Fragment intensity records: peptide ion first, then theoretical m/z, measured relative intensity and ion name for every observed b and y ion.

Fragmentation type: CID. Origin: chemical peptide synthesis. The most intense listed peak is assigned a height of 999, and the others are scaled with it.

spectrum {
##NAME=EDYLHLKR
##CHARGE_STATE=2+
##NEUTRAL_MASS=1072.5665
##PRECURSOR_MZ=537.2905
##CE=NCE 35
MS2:
175.119[84] <y1>,
245.077[31] <b2>,
277.182[90] <y4++>,
303.214[99] <y2>,
329.645[1] <b5++>,
333.724[36] <y5++>,
386.187[1] <b6++>,
408.140[68] <b3>,
415.256[999] <y6++>,
416.298[217] <y3>,
450.235[1] <b7++>,
472.769[134] <y7++>,
521.224[18] <b4>,
553.357[357] <y4>,
658.283[72] <b5>,
666.441[104] <y5>,
771.367[85] <b6>,
829.504[46] <y6>,
899.462[77] <b7>,
944.531[2] <y7>
}

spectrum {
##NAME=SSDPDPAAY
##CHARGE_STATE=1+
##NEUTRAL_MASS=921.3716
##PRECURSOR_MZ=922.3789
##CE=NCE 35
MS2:
290.098[2] <b3>,
324.155[2] <y3>,
387.151[2] <b4>,
421.208[249] <y4>,
502.178[15] <b5>,
536.235[10] <y5>,
599.231[13] <b6>,
633.288[315] <y6>,
670.268[257] <b7>,
741.305[999] <b8>,
748.315[105] <y7>,
835.347[2] <y8>
}

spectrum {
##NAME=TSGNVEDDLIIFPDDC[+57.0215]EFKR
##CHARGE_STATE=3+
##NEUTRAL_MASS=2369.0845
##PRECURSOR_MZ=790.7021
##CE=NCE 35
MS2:
246.108[1] <b3>,
290.166[1] <y4++>,
303.214[1] <y2>,
360.151[20] <b4>,
370.181[16] <y5++>,
427.695[17] <y6++>,
450.282[5] <y3>,
459.220[44] <b5>,
485.208[6] <y7++>,
533.735[78] <y8++>,
579.325[6] <y4>,
588.262[6] <b6>,
607.269[186] <y9++>,
663.811[89] <y10++>,
703.289[10] <b7>,
720.353[59] <y11++>,
739.356[18] <y5>,
776.895[27] <y12++>,
818.316[8] <b8>,
834.409[75] <y13++>,
854.383[28] <y6>,
891.922[234] <y14++>,
931.400[11] <b9>,
956.443[999] <y15++>,
969.409[16] <y7>,
1005.977[297] <y16++>,
1044.484[21] <b10>,
1062.999[133] <y17++>,
1066.462[91] <y8>,
1098.494[2] <b19++>,
1135.026[37] <y19++>,
1157.568[23] <b11>,
1213.531[47] <y9>,
1304.637[7] <b12>,
1326.615[19] <y10>,
1401.690[1] <b13>,
1439.699[3] <y11>,
1516.717[1] <b14>,
1552.783[1] <y12>,
1631.744[1] <b15>,
1667.810[1] <y13>
}

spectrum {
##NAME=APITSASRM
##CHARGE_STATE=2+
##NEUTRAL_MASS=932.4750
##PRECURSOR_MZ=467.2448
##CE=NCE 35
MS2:
150.058[23] <y1>,
169.097[136] <b2>,
232.618[1] <y4++>,
276.134[1] <y5++>,
282.181[179] <b3>,
306.159[42] <y2>,
326.658[3] <y6++>,
383.200[254] <y7++>,
383.229[254] <b4>,
392.719[368] <b8++>,
393.191[368] <y3>,
431.726[821] <y8++>,
464.229[6] <y4>,
470.261[4] <b5>,
541.298[36] <b6>,
551.261[599] <y5>,
628.330[14] <b7>,
652.308[999] <y6>,
765.392[372] <y7>,
784.431[86] <b8>,
862.445[9] <y8>
}

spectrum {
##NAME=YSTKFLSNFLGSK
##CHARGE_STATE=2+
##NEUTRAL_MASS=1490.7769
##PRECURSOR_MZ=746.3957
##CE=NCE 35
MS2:
234.145[20] <y2>,
251.103[5] <b2>,
291.166[123] <y3>,
333.184[8] <y6++>,
352.150[12] <b3>,
404.250[79] <y4>,
414.219[12] <b7++>,
433.243[3] <y8++>,
471.240[6] <b8++>,
480.245[51] <b4>,
551.319[86] <y5>,
570.824[129] <y10++>,
601.316[11] <b10++>,
621.348[268] <y11++>,
627.314[203] <b5>,
629.827[15] <b11++>,
665.362[227] <y6>,
740.398[45] <b6>,
752.394[180] <y7>,
827.430[60] <b7>,
865.478[605] <y8>,
941.473[28] <b8>,
1012.546[999] <y9>,
1088.541[47] <b9>,
1140.641[73] <y10>,
1201.625[80] <b10>,
1241.689[47] <y11>,
1258.647[30] <b11>,
1328.721[17] <y12>,
1345.679[28] <b12>
}

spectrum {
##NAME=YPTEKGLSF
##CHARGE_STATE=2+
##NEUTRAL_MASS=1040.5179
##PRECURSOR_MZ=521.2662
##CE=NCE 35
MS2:
166.086[80] <y1>,
253.118[130] <y2>,
261.123[236] <b2>,
276.163[6] <y5++>,
310.158[3] <b5++>,
340.684[6] <y6++>,
362.171[27] <b3>,
366.202[12] <y3>,
391.208[89] <y7++>,
395.211[7] <b7++>,
423.224[9] <y4>,
438.727[87] <b8++>,
439.735[999] <y8++>,
491.214[39] <b4>,
551.319[62] <y5>,
619.309[32] <b5>,
676.330[37] <b6>,
680.361[88] <y6>,
781.409[460] <y7>,
789.414[163] <b7>,
876.446[112] <b8>,
878.462[127] <y8>
}

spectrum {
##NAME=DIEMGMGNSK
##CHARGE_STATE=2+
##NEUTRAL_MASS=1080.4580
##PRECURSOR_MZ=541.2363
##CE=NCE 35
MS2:
229.118[329] <b2>,
234.145[51] <y2>,
268.628[1] <y5++>,
297.139[5] <y6++>,
348.188[54] <y3>,
358.161[345] <b3>,
362.659[3] <y7++>,
405.209[295] <y4>,
427.181[180] <y8++>,
483.723[19] <y9++>,
489.201[229] <b4>,
536.250[46] <y5>,
546.223[16] <b5>,
593.271[593] <y6>,
677.263[159] <b6>,
724.312[573] <y7>,
734.285[51] <b7>,
848.328[65] <b8>,
853.354[999] <y8>,
935.360[33] <b9>,
966.438[1] <y9>
}

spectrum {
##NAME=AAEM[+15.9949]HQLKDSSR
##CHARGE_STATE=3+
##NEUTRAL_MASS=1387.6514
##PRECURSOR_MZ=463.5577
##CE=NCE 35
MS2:
143.081[80] <b2>,
175.095[32] <y3++>,
175.119[32] <y1>,
232.609[2] <y4++>,
262.151[13] <y2>,
272.124[48] <b3>,
296.656[61] <y5++>,
342.642[32] <b6++>,
349.183[230] <y3>,
353.198[63] <y6++>,
399.184[85] <b7++>,
417.227[89] <y7++>,
485.757[180] <y8++>,
520.745[51] <b9++>,
556.218[44] <b5>,
559.275[448] <y9++>,
564.261[32] <b10++>,
592.305[242] <y5>,
607.777[45] <b11++>,
623.796[999] <y10++>,
659.314[280] <y11++>,
684.277[41] <b6>,
705.389[25] <y6>,
797.361[76] <b7>,
833.448[11] <y7>,
970.506[6] <y8>,
1117.542[1] <y9>
}

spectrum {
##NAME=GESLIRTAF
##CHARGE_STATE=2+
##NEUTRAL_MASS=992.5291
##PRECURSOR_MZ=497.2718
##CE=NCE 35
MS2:
166.086[415] <y1>,
187.071[132] <b2>,
237.123[81] <y2>,
274.103[117] <b3>,
304.182[11] <y5++>,
338.171[97] <y3>,
360.724[13] <y6++>,
379.214[10] <b7++>,
387.187[180] <b4>,
404.240[104] <y7++>,
414.732[900] <b8++>,
494.272[33] <y4>,
607.356[527] <y5>,
656.373[216] <b6>,
720.440[148] <y6>,
757.420[124] <b7>,
807.472[392] <y7>,
828.457[999] <b8>
}

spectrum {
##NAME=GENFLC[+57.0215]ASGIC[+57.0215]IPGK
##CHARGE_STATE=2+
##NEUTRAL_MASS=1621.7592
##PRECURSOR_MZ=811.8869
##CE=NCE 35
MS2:
301.114[780] <b3>,
301.187[780] <y3>,
414.271[113] <y4>,
448.183[31] <b4>,
451.742[18] <y9++>,
531.757[27] <y10++>,
561.267[153] <b5>,
574.302[293] <y5>,
588.299[27] <y11++>,
661.833[67] <y12++>,
687.386[235] <y6>,
718.855[91] <y13++>,
721.297[137] <b6>,
744.407[420] <y7>,
783.376[58] <y14++>,
792.334[201] <b7>,
831.439[467] <y8>,
879.367[90] <b8>,
902.476[400] <y9>,
936.388[15] <b9>,
1049.472[137] <b10>,
1062.507[412] <y10>,
1175.591[119] <y11>,
1209.503[149] <b11>,
1322.587[999] <b12>,
1322.660[999] <y12>,
1419.640[26] <b13>,
1476.661[25] <b14>
}